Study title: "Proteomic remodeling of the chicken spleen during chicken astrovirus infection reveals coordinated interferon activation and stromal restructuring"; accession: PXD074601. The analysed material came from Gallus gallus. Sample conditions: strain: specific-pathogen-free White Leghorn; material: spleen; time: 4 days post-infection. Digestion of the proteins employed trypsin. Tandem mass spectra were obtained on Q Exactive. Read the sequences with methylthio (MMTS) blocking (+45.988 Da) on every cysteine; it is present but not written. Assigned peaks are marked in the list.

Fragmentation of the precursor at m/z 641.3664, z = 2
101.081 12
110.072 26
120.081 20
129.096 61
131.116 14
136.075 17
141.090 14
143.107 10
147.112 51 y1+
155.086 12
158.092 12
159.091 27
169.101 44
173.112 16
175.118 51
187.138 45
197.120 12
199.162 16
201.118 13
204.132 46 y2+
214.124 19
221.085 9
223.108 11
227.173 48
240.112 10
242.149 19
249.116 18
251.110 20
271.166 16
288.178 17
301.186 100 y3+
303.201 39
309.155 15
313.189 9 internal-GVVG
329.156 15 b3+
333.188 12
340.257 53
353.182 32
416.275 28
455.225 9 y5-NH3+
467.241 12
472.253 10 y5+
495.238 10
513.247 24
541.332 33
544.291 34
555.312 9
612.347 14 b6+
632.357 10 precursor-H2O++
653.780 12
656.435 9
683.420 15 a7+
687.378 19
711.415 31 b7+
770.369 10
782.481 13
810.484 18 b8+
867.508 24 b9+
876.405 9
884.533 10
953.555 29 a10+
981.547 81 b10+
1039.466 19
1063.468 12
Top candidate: RGDIIGVVGNPGK
Confidence: firm
Modifications: none | Molecular formula: C55H96N18O17 | Error: -1.4 ppm | Share of listed intensity explained: 31% | Backbone bonds with an ion: 8 of 12 | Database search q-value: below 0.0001 | Order not fixed by the main ion series: R1-D3, I4-G6